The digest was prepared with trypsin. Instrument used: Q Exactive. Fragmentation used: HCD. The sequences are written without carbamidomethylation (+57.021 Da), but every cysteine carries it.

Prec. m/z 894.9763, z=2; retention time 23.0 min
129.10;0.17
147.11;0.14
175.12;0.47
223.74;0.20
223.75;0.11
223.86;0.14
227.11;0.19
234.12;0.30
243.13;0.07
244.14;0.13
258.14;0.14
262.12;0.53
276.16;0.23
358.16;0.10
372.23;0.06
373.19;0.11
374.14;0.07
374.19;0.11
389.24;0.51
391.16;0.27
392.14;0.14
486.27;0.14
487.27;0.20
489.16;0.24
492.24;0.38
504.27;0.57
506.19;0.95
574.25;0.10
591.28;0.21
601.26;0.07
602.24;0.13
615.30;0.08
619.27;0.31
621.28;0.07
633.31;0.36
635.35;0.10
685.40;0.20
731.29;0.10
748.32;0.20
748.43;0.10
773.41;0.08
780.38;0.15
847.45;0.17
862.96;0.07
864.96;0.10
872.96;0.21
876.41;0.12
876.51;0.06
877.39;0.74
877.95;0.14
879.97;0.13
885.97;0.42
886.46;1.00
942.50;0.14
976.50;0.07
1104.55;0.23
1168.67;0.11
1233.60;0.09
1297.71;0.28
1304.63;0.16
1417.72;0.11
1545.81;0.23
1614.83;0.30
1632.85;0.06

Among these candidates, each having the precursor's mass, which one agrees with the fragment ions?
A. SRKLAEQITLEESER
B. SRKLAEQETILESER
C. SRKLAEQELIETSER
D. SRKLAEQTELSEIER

C, namely SRKLAEQELIETSER.

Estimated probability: 99%
Matched peaks:
175.12 → y1
227.11 → b2-17
244.14 → b2
372.23 → b3
373.19 → y3-18
492.24 → y4
621.28 → y5
685.40 → b6
773.41 → y13(2+)
847.45 → y7
885.97 → parent-18(2+)
886.46 → parent-17(2+)
942.50 → b8
976.50 → y8
1104.55 → y9
1168.67 → b10
1233.60 → y10
1297.71 → b11
1304.63 → y11
1417.72 → y12
1545.81 → y13
1614.83 → b14